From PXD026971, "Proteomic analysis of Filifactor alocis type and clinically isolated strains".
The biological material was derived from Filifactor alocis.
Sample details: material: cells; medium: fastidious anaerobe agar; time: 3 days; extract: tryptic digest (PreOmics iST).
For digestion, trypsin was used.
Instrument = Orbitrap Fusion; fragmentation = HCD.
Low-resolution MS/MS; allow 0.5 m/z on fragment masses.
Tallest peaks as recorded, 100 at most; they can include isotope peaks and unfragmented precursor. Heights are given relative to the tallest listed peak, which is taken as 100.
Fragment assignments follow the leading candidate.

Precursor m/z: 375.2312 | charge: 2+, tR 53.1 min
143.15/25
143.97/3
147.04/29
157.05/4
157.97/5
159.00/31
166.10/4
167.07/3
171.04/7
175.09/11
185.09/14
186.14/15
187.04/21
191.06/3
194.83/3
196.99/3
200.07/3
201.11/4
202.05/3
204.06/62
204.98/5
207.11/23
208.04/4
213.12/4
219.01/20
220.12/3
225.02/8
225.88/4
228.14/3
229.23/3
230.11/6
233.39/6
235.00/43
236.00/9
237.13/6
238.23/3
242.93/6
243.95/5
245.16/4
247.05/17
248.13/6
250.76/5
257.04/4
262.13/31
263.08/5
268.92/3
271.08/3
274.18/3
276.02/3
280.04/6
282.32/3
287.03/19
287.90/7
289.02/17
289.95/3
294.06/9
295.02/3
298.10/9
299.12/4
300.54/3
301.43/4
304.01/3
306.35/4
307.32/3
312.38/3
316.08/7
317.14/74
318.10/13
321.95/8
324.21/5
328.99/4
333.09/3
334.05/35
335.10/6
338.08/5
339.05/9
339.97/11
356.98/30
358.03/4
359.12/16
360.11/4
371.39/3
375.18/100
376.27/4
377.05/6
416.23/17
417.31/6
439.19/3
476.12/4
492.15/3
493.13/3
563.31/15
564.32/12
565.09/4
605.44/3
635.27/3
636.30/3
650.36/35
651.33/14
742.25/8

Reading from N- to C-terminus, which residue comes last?
Lysine (K)

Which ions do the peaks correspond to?
m/z 147.04: y1 +K
m/z 204.06: y2 +G
m/z 317.14: y3 +L
m/z 416.23: y4 +V
m/z 563.31: y5 +F
m/z 650.36: y6 +S
m/z 187.04: b2 +VS
m/z 334.05: b3 +F
m/z 186.14: y2-18
m/z 316.08: b3-18
m/z 159.00: a2
m/z 417.31: y4 iso1
m/z 651.33: y6 iso1

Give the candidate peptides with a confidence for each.
VSFVLGK, high, 99%

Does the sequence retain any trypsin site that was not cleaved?
Zero.

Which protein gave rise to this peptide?
FtsK/SpoIIIE family protein (HMPREF0389_00050, D6GR46), residues 502 to 508.

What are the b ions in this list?
b2 and b3.

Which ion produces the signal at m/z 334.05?
mz=334.05; ion=b3; description=the first 3 residues (VSF), charge 1+